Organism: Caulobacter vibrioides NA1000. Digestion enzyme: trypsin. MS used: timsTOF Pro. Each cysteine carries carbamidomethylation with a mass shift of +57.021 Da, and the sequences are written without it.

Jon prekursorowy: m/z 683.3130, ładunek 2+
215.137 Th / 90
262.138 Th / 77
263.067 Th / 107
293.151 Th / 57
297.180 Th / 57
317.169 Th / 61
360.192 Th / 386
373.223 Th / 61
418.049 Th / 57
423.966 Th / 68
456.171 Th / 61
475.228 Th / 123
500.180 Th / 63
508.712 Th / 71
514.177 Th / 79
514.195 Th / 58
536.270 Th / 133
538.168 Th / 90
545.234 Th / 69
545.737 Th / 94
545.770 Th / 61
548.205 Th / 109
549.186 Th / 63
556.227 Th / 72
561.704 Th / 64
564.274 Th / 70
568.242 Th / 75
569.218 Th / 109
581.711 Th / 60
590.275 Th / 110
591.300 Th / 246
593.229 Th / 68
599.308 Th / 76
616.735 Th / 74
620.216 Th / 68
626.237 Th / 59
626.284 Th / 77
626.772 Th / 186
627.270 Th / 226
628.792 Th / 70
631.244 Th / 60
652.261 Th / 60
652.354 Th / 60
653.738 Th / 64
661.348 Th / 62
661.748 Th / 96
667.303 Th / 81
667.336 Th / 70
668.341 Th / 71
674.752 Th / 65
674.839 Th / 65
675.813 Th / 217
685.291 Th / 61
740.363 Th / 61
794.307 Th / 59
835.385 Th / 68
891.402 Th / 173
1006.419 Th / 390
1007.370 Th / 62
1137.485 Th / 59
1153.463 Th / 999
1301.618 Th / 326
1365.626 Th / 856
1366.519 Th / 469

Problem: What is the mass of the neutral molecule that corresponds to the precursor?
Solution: Take the m/z, subtract 1.00728, multiply what remains by 2, and you get 1364.611 Da.

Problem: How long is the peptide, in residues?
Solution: 12 residues long.

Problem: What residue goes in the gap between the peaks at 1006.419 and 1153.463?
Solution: Peak-to-peak difference 147.044; matches methionine (M) with oxidation, residue mass 147.035.

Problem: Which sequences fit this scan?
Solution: LVM(ox)DGENTEVDK (99%)

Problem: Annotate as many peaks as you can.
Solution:
262.138	y2
591.300	y5
891.402	y8
1006.419	y9
1153.463	y10
626.772	y11(2+)
360.192	b3
475.228	b4
568.242	y10-H2O(2+)
627.270	y11(2+) iso1

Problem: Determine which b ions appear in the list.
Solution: b3 and b4.

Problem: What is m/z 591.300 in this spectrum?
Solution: m/z 591.300, ion y5, the last 5 residues (TEVDK), charge 1+.

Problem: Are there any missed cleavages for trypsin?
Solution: Count: 0.

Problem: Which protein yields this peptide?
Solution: Chemotaxis protein CheA (cheAI, A0A0H3C5E9), residues 451 to 462.